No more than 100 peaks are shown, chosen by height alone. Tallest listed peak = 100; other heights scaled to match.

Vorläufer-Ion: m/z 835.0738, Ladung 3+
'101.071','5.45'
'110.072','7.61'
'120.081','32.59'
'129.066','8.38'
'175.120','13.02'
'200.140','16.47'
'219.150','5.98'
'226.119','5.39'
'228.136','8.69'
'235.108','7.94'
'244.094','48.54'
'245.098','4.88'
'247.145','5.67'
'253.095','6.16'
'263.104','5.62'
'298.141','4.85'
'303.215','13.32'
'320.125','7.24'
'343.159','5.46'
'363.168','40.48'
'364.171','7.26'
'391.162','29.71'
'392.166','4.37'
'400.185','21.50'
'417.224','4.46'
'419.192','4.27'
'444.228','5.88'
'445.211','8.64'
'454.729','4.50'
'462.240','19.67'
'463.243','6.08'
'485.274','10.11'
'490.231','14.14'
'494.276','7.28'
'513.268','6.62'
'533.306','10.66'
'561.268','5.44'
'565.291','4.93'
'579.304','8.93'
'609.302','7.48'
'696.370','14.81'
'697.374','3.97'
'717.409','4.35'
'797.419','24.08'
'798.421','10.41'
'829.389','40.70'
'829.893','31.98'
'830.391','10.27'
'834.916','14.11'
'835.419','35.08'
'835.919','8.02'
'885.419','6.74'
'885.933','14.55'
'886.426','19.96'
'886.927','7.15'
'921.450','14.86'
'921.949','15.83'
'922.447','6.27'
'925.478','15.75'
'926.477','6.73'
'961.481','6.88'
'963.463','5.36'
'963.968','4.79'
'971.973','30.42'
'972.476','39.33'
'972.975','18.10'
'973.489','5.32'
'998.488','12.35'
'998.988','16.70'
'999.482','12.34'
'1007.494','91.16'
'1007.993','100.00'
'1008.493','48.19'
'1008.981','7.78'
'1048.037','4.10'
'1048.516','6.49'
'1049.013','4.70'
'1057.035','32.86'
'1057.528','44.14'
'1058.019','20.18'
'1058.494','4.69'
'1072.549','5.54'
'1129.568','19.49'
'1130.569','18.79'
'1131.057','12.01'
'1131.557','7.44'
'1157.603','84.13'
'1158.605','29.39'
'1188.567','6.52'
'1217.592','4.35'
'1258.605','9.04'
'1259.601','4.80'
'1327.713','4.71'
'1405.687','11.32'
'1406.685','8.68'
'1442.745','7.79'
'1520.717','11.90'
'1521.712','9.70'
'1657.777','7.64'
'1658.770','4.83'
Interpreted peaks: 101.071 [a2] | 110.072 [imm. H] | 120.081 [imm. F] | 129.066 [b2] | 175.120 [y1] | 219.150 [internal FV-CO] | 235.108 [internal DF-CO] | 244.094 [b3] | 245.098 [b3 iso1] | 247.145 [internal FV] | 253.095 [internal HD] | 263.104 [internal DF] | 303.215 [y2] | 320.125 [internal GDF] | 363.168 [a4] | 364.171 [a4 iso1] | 391.162 [b4] | 392.166 [b4 iso1] | 419.192 [internal GDFV] | 454.729 [y7-NH3++] | 462.240 [a5] | 463.243 [a5 iso1] | 490.231 [b5] | 533.306 [y4] | 561.268 [b6] | 565.291 [y9++] | 696.370 [y5] | 697.374 [y5 iso1] | 797.419 [y6] | 798.421 [y6 iso1] | 829.389 [y13++] | 829.893 [y13++ iso1] | 830.391 [y13++ iso2] | 885.933 [y14++] | 921.450 [y15++] | 921.949 [y15++ iso1] | 922.447 [y15++ iso2] | 925.478 [y7] | 926.477 [y7 iso1] | 963.463 [y16-NH3++] | 963.968 [y16-NH3++ iso1] | 971.973 [y16++] | 972.476 [y16++ iso1] | 972.975 [y16++ iso2] | 998.488 [y17-H2O++] | 998.988 [y17-NH3++] | 999.482 [y17-NH3++ iso1] | 1007.494 [y17++] | 1007.993 [y17++ iso1] | 1008.493 [y17++ iso2] | 1048.516 [y18-NH3++] | 1049.013 [y18-NH3++ iso1] | 1057.035 [y18++] | 1057.528 [y18++ iso1] | 1072.549 [y8] | 1129.568 [y9] | 1130.569 [y9 iso1] | 1258.605 [y10] | 1259.601 [y10 iso1] | 1405.687 [y11] | 1406.685 [y11 iso1] | 1520.717 [y12] | 1521.712 [y12 iso1] | 1657.777 [y13] | 1658.770 [y13 iso1]
Call: AGDFVATAIHDFEGFQTYTEKR [very high, 99%]
Calculated monoisotopic mass: 2502.1816 Da
Bonds covered: 19 of 21
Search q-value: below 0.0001
Observed mass: 2502.200 Da
Order not fixed by the main ion series: A1-G2, T19-E20
Probably co-isolated: NIDGLPVEDAMNLLR [z=2] - 228.136 [b2] | 400.185 [b4] | 513.268 [b5] | 717.409 [y6] | 961.481 [y8] | 1157.603 [y10] | 1327.713 [y12] | 1442.745 [y13]

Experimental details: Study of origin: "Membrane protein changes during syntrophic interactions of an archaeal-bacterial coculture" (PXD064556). Organisms in this study: Nitratidesulfovibrio vulgaris str. Hildenborough and Methanococcus maripaludis S2. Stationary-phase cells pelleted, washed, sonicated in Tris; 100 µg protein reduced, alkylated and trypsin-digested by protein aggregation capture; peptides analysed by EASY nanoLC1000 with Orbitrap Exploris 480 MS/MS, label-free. Proteins were cut into peptides with trypsin. Spectra from Orbitrap Exploris 480, fragmentation method HCD.